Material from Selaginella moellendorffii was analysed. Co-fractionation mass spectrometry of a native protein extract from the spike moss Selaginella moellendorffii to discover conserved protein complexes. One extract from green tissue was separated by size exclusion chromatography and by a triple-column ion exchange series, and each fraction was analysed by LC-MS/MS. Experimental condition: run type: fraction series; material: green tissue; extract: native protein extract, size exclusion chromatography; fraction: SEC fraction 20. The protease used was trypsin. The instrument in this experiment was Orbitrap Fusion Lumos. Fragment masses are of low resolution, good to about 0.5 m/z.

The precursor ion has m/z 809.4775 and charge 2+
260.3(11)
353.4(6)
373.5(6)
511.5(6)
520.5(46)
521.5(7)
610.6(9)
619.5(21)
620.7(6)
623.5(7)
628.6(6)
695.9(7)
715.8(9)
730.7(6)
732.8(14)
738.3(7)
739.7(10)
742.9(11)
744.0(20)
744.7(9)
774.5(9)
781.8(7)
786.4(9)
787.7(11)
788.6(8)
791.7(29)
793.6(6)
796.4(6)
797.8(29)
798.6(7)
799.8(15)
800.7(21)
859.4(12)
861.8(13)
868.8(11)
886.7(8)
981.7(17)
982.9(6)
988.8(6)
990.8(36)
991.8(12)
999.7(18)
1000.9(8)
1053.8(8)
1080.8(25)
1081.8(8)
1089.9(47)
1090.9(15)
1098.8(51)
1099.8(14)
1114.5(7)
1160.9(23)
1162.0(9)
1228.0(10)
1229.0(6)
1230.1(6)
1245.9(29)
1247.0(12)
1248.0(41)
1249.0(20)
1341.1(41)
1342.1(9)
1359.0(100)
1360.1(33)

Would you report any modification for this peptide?
No, nothing to report.

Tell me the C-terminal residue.
L/I (leucine or isoleucine).

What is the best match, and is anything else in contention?
IGSISAVEELVFLKL (99%)

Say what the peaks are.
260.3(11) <y2>
353.4(6) <b4-H2O>
373.5(6) <y3>
511.5(6) <b6-H2O>
520.5(46) <y4>
521.5(7) <y4 13C>
610.6(9) <b7-H2O>
619.5(21) <y5>
620.7(6) <y5 13C>
623.5(7) <?>
628.6(6) <b7>
695.9(7) <?>
715.8(9) <y6-NH3 or y13-H2O(2+)>
730.7(6) <?>
732.8(14) <y6>
738.3(7) <?>
739.7(10) <b8-H2O>
742.9(11) <?>
744.0(20) <?>
744.7(9) <?>
774.5(9) <?>
781.8(7) <?>
786.4(9) <?>
787.7(11) <?>
788.6(8) <?>
791.7(29) <?>
793.6(6) <?>
796.4(6) <?>
797.8(29) <?>
798.6(7) <?>
799.8(15) <?>
800.7(21) <p-H2O(2+)>
859.4(12) <?>
861.8(13) <y7>
868.8(11) <?>
886.7(8) <b9>
981.7(17) <b10-H2O>
982.9(6) <?>
988.8(6) <?>
990.8(36) <y8>
991.8(12) <y8 13C>
999.7(18) <b10>
1000.9(8) <b10 13C>
1053.8(8) <?>
1080.8(25) <b11-H2O>
1081.8(8) <?>
1089.9(47) <y9>
1090.9(15) <y9 13C>
1098.8(51) <b11>
1099.8(14) <b11 13C>
1114.5(7) <?>
1160.9(23) <y10>
1162.0(9) <y10 13C>
1228.0(10) <?>
1229.0(6) <?>
1230.1(6) <?>
1245.9(29) <b12>
1247.0(12) <b12 13C>
1248.0(41) <y11>
1249.0(20) <y11 13C>
1341.1(41) <?>
1342.1(9) <?>
1359.0(100) <b13>
1360.1(33) <b13 13C>

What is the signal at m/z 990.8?
The ion y8 gives the peak at m/z 990.8; it corresponds to the last 8 residues (EELVFLKL), charge 1+.

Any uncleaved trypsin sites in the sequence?
Yes; the enzyme missed 1, after K14.

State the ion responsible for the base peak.
Identity of m/z 1359.0: b13 - the first 13 residues (IGSISAVEELVFL), charge 1+.

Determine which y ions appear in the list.
y2, y3, y4, y5, y6, y7, y8, y9, y10 and y11.